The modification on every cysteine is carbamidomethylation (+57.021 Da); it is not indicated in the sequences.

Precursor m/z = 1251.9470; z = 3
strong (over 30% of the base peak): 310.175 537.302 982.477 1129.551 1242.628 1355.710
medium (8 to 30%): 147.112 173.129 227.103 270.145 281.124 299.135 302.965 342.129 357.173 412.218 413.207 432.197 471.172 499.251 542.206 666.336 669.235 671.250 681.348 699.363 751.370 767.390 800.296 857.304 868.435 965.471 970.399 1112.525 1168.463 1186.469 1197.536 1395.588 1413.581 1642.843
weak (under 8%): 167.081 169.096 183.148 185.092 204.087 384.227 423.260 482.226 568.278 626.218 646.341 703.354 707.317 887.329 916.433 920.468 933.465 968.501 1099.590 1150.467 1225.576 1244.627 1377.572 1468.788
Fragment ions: 147.112: y1 | 167.081: PS-H2O internal | 185.092: PS internal | 227.103: EP internal | 281.124: PSN-H2O internal | 299.135: PSN internal | 310.175: y2 | 342.129: PED internal | 357.173: ENL internal | 412.218: LPSN internal | 423.260: y3 | 471.172: EPED internal | 499.251: PSNIS internal | 537.302: y4 | 542.206: PEDEA internal | 666.336: y5 | 669.235: b6-H2O | 671.250: PEDEAE internal | 767.390: y6 | 868.435: y7 | 887.329: b8 | 982.477: y8 | 1112.525: y9-NH3 | 1129.551: y9 | 1168.463: b11-H2O | 1186.469: b11 | 1242.628: y10 | 1355.710: y11 | 1395.588: b14-H2O | 1413.581: b14 | 1468.788: y12 | 1642.843: y14
Sequence: SEPEDEAEEGLGGLPSNISSISSLLLFNTTENLYK 0.90
Mods: none
Chemical formula: C163H257N39O62
Matched intensity: 72%
Cleavages seen: 16 of 34
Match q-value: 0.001
Measured neutral mass: 3752.819 Da

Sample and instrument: The specimen is from Cricetulus griseus. Recorded for this sample: strain: CHO cells; material: cells; extract: membrane fraction. The protease here was trypsin. Acquired on Q Exactive HF. Fragment peaks have been charge-reduced to 1+ wherever their charge could be determined.